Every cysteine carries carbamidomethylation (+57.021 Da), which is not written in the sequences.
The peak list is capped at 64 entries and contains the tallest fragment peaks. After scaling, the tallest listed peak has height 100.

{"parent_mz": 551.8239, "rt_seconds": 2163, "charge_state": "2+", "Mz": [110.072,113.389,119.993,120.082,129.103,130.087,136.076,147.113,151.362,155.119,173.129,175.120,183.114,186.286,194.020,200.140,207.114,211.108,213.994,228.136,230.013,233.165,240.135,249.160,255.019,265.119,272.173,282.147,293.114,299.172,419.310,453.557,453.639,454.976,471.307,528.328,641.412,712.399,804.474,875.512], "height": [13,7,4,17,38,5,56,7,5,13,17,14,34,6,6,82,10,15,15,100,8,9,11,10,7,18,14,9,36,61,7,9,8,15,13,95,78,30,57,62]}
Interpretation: NLAYLGAKPR (almost certain, 99%)
Modified residues: none; Theoretical neutral mass: 1101.6295 Da; Explained intensity: 64%; Bonds covered: 7 of 9; Order taken from the database: N1-L2, A7-K8
Assigned peaks:
* 175.120 = y1
* 272.173 = y2
* 471.307 = y4
* 528.328 = y5
* 641.412 = y6
* 804.474 = y7
* 875.512 = y8
* 228.136 = b2
* 299.172 = b3
* 211.108 = b2-NH3
* 282.147 = b3-NH3
* 200.140 = a2
* 136.076 = Y immonium

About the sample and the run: The sample material stems from Homo sapiens. MS/MS fragmentation: HCD.